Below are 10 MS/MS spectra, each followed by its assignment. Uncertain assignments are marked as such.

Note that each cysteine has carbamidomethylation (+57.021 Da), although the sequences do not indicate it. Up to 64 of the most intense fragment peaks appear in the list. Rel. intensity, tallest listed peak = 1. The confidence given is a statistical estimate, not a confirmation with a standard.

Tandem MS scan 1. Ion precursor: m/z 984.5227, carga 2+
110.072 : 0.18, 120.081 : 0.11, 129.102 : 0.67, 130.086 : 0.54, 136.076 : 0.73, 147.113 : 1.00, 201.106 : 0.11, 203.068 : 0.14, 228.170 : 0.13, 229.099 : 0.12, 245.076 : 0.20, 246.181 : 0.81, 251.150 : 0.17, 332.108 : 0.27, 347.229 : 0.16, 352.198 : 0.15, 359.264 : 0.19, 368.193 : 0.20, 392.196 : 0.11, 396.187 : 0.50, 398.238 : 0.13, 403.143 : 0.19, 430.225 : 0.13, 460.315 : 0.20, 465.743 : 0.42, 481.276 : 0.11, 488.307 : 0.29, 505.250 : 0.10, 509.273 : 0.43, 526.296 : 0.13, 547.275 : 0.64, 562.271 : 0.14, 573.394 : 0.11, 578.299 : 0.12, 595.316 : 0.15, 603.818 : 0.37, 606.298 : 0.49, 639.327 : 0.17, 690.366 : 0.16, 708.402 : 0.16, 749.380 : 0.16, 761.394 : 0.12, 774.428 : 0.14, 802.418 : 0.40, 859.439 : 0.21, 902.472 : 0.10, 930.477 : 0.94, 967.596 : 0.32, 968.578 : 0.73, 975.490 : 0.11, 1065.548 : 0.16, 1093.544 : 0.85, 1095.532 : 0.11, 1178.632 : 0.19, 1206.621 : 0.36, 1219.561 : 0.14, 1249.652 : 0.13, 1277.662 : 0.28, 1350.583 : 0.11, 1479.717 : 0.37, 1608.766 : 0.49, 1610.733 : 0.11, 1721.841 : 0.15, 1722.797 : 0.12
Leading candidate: RGQYTPVGAYLASDEIVK as its M+1 isotope
ID confidence: 0.99
Alternative assignments: none in contention
Calculated mass: 1966.0160 Da | Bonds covered: 12 of 17 | From protein: Pyruvate carboxylase (suc, Q7SHV6) | Observed mass: 1967.031 Da (M+1 peak)
Assigned peaks:
m/z 129.102: y1-H2O
m/z 130.086: y1-NH3
m/z 136.076: Y immonium
m/z 147.113: y1
m/z 228.170: y2-H2O
m/z 245.076: internal DE
m/z 246.181: y2
m/z 332.108: internal SDE
m/z 359.264: y3
m/z 403.143: internal ASDE
m/z 465.743: b9^2
m/z 488.307: y4
m/z 505.250: b4
m/z 547.275: b10^2
m/z 578.299: a5
m/z 603.818: b11^2
m/z 606.298: b5
m/z 639.327: b12^2
m/z 690.366: y6
m/z 761.394: y7
m/z 774.428: a7
m/z 802.418: b7
m/z 859.439: b8
m/z 930.477: b9
m/z 975.490: precursor-NH3^2
m/z 1065.548: a10
m/z 1093.544: b10
m/z 1178.632: a11
m/z 1206.621: b11
m/z 1277.662: b12
m/z 1479.717: b14
m/z 1608.766: b15
m/z 1721.841: b16

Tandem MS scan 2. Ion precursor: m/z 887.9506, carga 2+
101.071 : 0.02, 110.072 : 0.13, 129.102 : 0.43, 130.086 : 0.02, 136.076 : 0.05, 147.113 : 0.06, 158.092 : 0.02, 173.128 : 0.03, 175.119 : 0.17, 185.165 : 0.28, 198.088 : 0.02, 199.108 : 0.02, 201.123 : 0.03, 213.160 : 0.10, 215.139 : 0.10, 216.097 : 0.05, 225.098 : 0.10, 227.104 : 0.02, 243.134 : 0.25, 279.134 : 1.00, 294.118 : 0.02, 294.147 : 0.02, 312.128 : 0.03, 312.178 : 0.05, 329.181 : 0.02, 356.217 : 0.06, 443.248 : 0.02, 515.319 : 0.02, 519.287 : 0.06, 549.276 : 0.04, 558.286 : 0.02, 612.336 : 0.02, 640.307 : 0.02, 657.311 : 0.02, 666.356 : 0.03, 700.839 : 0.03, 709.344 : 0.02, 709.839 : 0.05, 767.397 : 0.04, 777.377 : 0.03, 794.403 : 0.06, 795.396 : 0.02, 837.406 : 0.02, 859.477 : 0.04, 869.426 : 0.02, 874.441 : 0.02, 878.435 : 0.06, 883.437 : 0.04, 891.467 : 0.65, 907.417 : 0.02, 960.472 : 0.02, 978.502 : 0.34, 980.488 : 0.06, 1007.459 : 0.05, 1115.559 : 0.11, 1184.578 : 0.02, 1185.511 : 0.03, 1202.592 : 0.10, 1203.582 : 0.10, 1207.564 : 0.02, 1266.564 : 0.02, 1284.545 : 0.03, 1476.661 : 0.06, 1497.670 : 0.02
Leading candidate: IELSQSHSPGAFSASVR as its M+2 isotope
ID confidence: 0.99
Alternative assignments: none in contention
Calculated mass: 1771.8853 Da | Bonds covered: 10 of 16 | From protein: Nucleoporin Nup159/Nup146 N-terminal domain-containing protein (NCU08604, Q7SDF8) | Observed mass: 1773.887 Da (M+2 peak)
Assigned peaks:
m/z 101.071: Q immonium
m/z 110.072: H immonium
m/z 158.092: y1-NH3
m/z 173.128: internal LS-CO
m/z 175.119: y1
m/z 198.088: internal SQ-H2O
m/z 201.123: internal LS
m/z 215.139: a2
m/z 216.097: internal SQ
m/z 225.098: internal SH
m/z 243.134: b2
m/z 294.118: internal SHS-H2O
m/z 312.128: internal SHS
m/z 329.181: internal LSQ
m/z 356.217: b3
m/z 443.248: b4
m/z 519.287: y5
m/z 549.276: y11-H2O^2
m/z 558.286: y11^2
m/z 657.311: y13-NH3^2
m/z 666.356: y6
m/z 700.839: y14-NH3^2
m/z 709.344: y14^2
m/z 795.396: b7
m/z 874.441: y9-NH3
m/z 878.435: precursor-NH3^2
m/z 891.467: y9
m/z 978.502: y10
m/z 1115.559: y11
m/z 1184.578: y12-H2O
m/z 1202.592: y12

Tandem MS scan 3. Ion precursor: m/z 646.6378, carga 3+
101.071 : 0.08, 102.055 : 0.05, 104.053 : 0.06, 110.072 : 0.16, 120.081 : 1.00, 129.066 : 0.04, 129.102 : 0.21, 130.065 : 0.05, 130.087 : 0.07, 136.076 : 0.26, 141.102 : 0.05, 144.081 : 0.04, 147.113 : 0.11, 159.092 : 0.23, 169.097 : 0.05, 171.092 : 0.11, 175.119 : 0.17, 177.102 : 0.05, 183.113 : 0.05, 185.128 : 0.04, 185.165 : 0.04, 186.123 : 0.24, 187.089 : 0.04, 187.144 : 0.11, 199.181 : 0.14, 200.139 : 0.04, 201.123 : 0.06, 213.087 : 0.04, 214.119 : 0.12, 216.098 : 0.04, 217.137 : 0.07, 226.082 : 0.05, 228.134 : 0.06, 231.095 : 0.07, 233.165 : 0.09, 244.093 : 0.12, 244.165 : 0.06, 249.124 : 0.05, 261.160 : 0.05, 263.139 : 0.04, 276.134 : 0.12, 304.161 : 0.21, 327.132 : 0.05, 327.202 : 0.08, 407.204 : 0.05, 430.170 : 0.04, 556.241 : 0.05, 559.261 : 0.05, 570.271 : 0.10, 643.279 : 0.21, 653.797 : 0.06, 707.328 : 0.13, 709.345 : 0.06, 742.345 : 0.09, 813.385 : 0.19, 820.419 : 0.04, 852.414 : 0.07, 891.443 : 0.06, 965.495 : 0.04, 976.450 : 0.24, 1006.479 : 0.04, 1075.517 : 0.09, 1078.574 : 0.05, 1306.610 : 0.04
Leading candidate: AGFLNETEVYAVSHDER as its M+1 isotope
ID confidence: 0.80
Alternative assignments: AGFLN[+0.9840]ETEVYAVSHDER 0.20
From protein: WD domain-containing protein (NCU02570, Q7SHP5) | Observed mass: 1936.892 Da (M+1 peak)
Assigned peaks for the first candidate:
m/z 101.071: a2
m/z 102.055: E immonium
m/z 110.072: H immonium
m/z 120.081: F immonium
m/z 129.066: b2
m/z 136.076: Y immonium
m/z 175.119: y1
m/z 200.139: internal LN-CO
m/z 216.098: internal NE-CO
m/z 226.082: internal NE-H2O
m/z 228.134: internal LN
m/z 233.165: internal FL-CO
m/z 244.093: internal NE
m/z 261.160: internal FL
m/z 263.139: internal VY
m/z 276.134: b3
m/z 304.161: y2
m/z 643.279: y5
m/z 742.345: y6
m/z 813.385: y7
m/z 976.450: y8
m/z 1075.517: y9

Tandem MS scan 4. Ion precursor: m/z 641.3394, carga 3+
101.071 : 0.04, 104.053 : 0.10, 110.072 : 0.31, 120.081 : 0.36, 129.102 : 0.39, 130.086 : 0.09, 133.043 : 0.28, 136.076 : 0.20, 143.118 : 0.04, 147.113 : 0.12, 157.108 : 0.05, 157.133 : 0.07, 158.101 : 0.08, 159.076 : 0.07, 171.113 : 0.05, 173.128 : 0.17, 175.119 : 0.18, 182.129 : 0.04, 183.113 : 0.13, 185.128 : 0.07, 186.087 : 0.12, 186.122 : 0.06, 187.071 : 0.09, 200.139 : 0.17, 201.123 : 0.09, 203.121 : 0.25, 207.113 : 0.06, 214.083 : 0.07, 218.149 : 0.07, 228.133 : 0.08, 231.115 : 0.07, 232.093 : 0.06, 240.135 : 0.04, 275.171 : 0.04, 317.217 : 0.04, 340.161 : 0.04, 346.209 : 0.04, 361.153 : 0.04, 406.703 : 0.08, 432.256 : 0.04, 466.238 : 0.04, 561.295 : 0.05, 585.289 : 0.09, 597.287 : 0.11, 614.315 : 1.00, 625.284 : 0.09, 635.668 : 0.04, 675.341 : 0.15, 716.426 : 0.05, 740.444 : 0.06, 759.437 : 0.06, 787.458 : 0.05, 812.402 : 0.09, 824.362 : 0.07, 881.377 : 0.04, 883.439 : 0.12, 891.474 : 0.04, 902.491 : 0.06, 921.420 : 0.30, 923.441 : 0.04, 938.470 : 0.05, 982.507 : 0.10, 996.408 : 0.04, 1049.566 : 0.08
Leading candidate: QVGDGKIEIVAHNELSGR
ID confidence: 0.99
Alternative assignments: none in contention
Calculated mass: 1921.0017 Da | Bonds covered: 8 of 17 | From protein: 60S ribosomal protein L22 (NCU06661, Q1K6Z3) | Observed mass: 1920.996 Da | Peptide ends: one end was not made by the enzyme
Assigned peaks:
m/z 101.071: a1
m/z 110.072: H immonium
m/z 157.108: y1-H2O
m/z 175.119: y1
m/z 200.139: a2
m/z 228.133: b2
m/z 406.703: y7^2
m/z 432.256: y4
m/z 561.295: y5
m/z 635.668: precursor-NH3^3
m/z 675.341: y6
m/z 812.402: y7
m/z 883.439: y8
m/z 982.507: y9

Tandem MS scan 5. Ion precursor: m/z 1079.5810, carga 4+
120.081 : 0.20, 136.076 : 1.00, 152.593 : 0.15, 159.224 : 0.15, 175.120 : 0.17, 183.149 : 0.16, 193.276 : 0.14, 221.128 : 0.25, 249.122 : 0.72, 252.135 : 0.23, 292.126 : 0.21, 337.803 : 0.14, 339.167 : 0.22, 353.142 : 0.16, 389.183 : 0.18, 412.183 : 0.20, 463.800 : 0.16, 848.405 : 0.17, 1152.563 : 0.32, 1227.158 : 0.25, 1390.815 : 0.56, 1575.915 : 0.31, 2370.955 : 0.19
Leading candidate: TFYPLPYQVYYGALALPTASYTASVNAPLQILSQLLTHK as its M+2 isotope
ID confidence: 0.60
Alternative assignments: none in contention
Observed mass: 4314.295 Da (M+2 peak)
Assigned peaks:
m/z 120.081: F immonium
m/z 136.076: Y immonium
m/z 221.128: a2
m/z 249.122: b2
m/z 292.126: internal YQ
m/z 412.183: b3
m/z 1227.158: y23^2
m/z 1390.815: y12
m/z 1575.915: y14

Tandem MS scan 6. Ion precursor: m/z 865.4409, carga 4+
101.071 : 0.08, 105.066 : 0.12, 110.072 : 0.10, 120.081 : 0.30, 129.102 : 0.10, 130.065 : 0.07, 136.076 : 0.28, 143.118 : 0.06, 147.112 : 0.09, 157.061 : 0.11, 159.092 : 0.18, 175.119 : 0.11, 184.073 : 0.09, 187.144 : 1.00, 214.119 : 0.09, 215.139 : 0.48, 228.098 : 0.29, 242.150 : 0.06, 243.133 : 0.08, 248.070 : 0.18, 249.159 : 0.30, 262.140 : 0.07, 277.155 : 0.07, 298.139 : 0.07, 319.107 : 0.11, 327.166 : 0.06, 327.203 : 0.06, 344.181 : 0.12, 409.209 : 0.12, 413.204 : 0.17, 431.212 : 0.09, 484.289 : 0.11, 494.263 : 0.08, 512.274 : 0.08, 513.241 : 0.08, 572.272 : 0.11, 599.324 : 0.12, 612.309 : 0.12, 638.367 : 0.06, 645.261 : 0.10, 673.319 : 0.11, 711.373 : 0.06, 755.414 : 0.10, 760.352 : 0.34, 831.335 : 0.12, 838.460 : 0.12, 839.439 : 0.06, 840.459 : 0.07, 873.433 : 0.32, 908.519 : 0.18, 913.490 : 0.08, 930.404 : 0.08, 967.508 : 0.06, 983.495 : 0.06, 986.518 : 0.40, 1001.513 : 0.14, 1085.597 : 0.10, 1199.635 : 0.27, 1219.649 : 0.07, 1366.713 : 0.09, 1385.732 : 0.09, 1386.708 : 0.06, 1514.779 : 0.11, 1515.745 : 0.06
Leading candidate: SCAPGTAWVVATGSFTNAAQLFSSHPDLVSHIK as its M+2 isotope
ID confidence: 0.60
Alternative assignments: SCAPGTAWVVATGSFTN[+0.9840]AAQLFSSHPDLVSHIK as its M+1 isotope 0.25; SCAPGTAWVVATGSFTNAAQ[+0.9840]LFSSHPDLVSHIK as its M+1 isotope 0.05
From protein: Uridine nucleosidase Urh1 (NCU02055, Q7SDE3) | Observed mass: 3457.734 Da (M+2 peak)
Assigned peaks for the first candidate:
m/z 101.071: Q immonium
m/z 110.072: H immonium
m/z 120.081: F immonium
m/z 129.102: y1-H2O
m/z 147.112: y1
m/z 159.092: W immonium
m/z 248.070: b2
m/z 319.107: b3
m/z 484.289: y4
m/z 645.261: b7
m/z 831.335: b8
m/z 908.519: y8
m/z 930.404: b9
m/z 1219.649: y11
m/z 1366.713: y12

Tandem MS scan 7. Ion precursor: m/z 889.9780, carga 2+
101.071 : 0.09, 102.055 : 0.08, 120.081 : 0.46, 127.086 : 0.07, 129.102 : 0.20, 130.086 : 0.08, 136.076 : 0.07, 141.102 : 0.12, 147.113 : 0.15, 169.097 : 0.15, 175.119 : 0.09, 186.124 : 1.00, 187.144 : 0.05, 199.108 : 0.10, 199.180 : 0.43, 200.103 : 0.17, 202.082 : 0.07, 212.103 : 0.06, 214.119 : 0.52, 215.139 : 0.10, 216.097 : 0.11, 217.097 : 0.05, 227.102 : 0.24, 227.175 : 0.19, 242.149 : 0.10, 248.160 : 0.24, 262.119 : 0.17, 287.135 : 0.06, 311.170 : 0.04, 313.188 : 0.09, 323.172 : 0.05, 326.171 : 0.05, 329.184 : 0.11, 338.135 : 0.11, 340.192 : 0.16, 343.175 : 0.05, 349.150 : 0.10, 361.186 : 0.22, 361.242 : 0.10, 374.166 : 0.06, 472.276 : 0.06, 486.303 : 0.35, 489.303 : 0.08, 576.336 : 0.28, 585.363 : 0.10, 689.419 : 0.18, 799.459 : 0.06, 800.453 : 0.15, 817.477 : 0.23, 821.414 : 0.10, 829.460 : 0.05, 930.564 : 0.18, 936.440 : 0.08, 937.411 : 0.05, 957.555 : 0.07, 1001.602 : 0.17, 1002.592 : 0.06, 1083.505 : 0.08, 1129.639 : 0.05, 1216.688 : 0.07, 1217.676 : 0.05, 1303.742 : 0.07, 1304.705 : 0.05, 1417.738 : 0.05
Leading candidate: NVFNSSQAIQLSQITK as its M+1 isotope
ID confidence: 0.95
Alternative assignments: none in contention
Calculated mass: 1776.9370 Da | Bonds covered: 12 of 15 | From protein: Coatomer subunit delta (NCU00493, Q7RWT5) | Observed mass: 1777.941 Da (M+1 peak)
Assigned peaks:
m/z 101.071: Q immonium
m/z 120.081: F immonium
m/z 129.102: y1-H2O
m/z 130.086: y1-NH3
m/z 147.113: y1
m/z 186.124: a2
m/z 187.144: internal IT-CO
m/z 200.103: internal QA
m/z 202.082: internal NS
m/z 214.119: b2
m/z 215.139: internal IT
m/z 216.097: internal SQ
m/z 242.149: internal IQ
m/z 248.160: y2
m/z 262.119: internal FN
m/z 287.135: internal SQA
m/z 311.170: internal QLS-H2O
m/z 313.188: internal QAI
m/z 329.184: internal QLS
m/z 343.175: b3-H2O
m/z 349.150: internal FNS
m/z 361.186: b3
m/z 361.242: y3
m/z 374.166: internal SSQA
m/z 472.276: y4-NH3
m/z 489.303: y4
m/z 576.336: y5
m/z 689.419: y6
m/z 799.459: y7-H2O
m/z 800.453: y7-NH3
m/z 817.477: y7
m/z 930.564: y8
m/z 1001.602: y9
m/z 1216.688: y11

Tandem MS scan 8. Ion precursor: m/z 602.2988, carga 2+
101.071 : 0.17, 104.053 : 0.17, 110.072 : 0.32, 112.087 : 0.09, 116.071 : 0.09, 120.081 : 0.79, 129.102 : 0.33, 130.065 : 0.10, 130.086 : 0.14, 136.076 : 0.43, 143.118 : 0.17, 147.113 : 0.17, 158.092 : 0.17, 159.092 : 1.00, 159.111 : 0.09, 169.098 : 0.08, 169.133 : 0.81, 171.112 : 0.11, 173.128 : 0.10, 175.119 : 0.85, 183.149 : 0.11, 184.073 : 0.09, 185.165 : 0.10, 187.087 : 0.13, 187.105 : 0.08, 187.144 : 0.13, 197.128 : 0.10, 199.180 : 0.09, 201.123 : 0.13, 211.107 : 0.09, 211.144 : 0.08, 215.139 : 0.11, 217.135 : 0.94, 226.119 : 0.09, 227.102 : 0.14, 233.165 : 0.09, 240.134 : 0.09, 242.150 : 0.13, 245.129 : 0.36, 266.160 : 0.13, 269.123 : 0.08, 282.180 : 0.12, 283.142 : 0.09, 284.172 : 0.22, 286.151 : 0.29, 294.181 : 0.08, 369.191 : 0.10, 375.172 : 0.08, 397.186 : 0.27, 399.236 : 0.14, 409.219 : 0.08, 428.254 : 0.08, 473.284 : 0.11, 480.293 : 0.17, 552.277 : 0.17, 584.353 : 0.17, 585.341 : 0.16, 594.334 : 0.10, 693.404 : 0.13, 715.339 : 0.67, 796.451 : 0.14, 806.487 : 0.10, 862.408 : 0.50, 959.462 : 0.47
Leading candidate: LMPFYE[+14.0157]SFR
ID confidence: 0.90
Alternative assignments: none in contention
Calculated mass: 1202.5794 Da | Bonds covered: 6 of 8 | From protein: Eukaryotic translation initiation factor 3 subunit A (eif3a, Q7RWT1) | Observed mass: 1202.583 Da
Assigned peaks:
m/z 104.053: M immonium
m/z 112.087: R-NH3 immonium
m/z 120.081: F immonium
m/z 136.076: Y immonium
m/z 158.092: y1-NH3
m/z 175.119: y1
m/z 217.135: a2
m/z 245.129: b2
m/z 409.219: y3
m/z 552.277: y4
m/z 715.339: y5
m/z 862.408: y6
m/z 959.462: y7

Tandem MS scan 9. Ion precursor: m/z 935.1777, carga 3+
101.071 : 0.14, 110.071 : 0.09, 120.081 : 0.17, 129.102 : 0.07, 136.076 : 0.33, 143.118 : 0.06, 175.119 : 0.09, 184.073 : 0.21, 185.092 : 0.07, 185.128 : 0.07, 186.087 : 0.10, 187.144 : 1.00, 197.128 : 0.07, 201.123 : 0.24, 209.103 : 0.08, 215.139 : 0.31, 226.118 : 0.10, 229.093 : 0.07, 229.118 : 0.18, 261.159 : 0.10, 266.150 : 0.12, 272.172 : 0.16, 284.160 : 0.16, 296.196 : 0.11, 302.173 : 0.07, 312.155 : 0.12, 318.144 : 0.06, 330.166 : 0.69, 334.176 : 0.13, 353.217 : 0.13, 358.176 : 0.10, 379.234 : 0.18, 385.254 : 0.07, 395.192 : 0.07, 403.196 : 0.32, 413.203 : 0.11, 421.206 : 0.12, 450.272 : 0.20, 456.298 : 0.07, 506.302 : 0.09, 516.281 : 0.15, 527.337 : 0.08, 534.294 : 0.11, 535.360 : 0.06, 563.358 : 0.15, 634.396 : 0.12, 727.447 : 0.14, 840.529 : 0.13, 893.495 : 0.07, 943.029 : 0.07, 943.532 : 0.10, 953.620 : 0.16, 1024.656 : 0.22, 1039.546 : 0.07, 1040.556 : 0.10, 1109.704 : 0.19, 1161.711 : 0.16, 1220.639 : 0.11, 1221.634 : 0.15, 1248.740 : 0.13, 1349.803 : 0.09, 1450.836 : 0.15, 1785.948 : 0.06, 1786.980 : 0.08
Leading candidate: TIDLTTSSVVSTFTTSHALLSLAALPR as its M+1 isotope
ID confidence: 0.99
Alternative assignments: none in contention
Calculated mass: 2801.5175 Da | Bonds covered: 17 of 26 | From protein: Ribosome biogenesis protein ytm1 (ytm1, Q9C2I5) | Observed mass: 2802.511 Da (M+1 peak)
Assigned peaks:
m/z 110.071: H immonium
m/z 120.081: F immonium
m/z 175.119: y1
m/z 185.128: internal AL
m/z 187.144: a2
m/z 197.128: b2-H2O
m/z 201.123: internal LS
m/z 209.103: internal HA
m/z 215.139: b2
m/z 229.118: internal ID
m/z 272.172: y2
m/z 302.173: a3
m/z 312.155: b3-H2O
m/z 330.166: b3
m/z 353.217: internal AALP
m/z 385.254: y3
m/z 456.298: y4
m/z 527.337: y5
m/z 727.447: y7
m/z 840.529: y8
m/z 893.495: y17^2
m/z 943.029: y18^2
m/z 943.532: y18^2 M+1
m/z 953.620: y9
m/z 1024.656: y10
m/z 1161.711: y11
m/z 1248.740: y12
m/z 1349.803: y13
m/z 1450.836: y14

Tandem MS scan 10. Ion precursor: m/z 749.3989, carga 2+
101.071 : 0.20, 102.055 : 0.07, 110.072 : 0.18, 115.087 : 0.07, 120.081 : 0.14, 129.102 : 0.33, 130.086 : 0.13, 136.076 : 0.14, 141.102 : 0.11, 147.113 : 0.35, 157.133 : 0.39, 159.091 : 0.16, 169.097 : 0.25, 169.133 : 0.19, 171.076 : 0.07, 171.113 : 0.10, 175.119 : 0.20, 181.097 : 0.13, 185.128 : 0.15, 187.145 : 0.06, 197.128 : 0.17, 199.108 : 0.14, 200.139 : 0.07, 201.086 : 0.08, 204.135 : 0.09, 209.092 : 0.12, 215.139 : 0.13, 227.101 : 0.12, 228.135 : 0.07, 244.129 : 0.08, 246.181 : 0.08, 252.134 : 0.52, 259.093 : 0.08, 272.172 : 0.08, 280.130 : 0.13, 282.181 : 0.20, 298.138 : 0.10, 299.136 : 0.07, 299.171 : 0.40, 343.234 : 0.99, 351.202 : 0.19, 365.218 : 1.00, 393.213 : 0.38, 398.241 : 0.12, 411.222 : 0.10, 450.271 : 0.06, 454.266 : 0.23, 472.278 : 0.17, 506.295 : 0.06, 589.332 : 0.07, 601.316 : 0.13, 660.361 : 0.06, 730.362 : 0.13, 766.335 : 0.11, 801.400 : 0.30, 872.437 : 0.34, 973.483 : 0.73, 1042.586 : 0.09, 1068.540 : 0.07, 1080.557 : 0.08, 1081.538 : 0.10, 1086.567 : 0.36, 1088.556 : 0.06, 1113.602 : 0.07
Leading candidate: EPALLTAAEEEPVK as its M+1 isotope
ID confidence: 0.99
Alternative assignments: none in contention
Calculated mass: 1495.7770 Da | Bonds covered: 12 of 13 | From protein: RRM domain-containing protein (NCU08518, Q7SBX5) | Observed mass: 1496.783 Da (M+1 peak)
Assigned peaks:
m/z 102.055: a1
m/z 129.102: y1-H2O
m/z 130.086: y1-NH3
m/z 141.102: internal PA-CO
m/z 147.113: y1
m/z 157.133: internal AL-CO
m/z 169.097: internal PA
m/z 169.133: internal PV-CO
m/z 185.128: internal AL
m/z 187.145: internal LT-CO
m/z 197.128: internal PV
m/z 199.108: a2
m/z 201.086: internal AE
m/z 209.092: b2-H2O
m/z 215.139: internal LT
m/z 227.101: b2
m/z 244.129: internal TAA
m/z 246.181: y2
m/z 259.093: internal EE
m/z 280.130: b3-H2O
m/z 282.181: internal PAL
m/z 298.138: b3
m/z 343.234: y3
m/z 393.213: b4-H2O
m/z 411.222: b4
m/z 454.266: y4-H2O
m/z 472.278: y4
m/z 506.295: b5-H2O
m/z 601.316: y5
m/z 730.362: y6
m/z 801.400: y7
m/z 872.437: y8
m/z 973.483: y9
m/z 1086.567: y10

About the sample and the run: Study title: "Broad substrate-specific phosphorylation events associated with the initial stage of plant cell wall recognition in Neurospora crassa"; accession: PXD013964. Sample from Neurospora crassa. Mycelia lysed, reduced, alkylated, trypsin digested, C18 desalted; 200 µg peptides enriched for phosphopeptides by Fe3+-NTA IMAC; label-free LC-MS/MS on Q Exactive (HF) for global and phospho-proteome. Sample conditions: strain: FGSC 2489; genotype: wild type; medium: Vogel's salts, pre-grown on 2% sucrose; treatment: glucomannodextrins; dose: 2 mM; time: 2 minute. Protease for the digest: trypsin.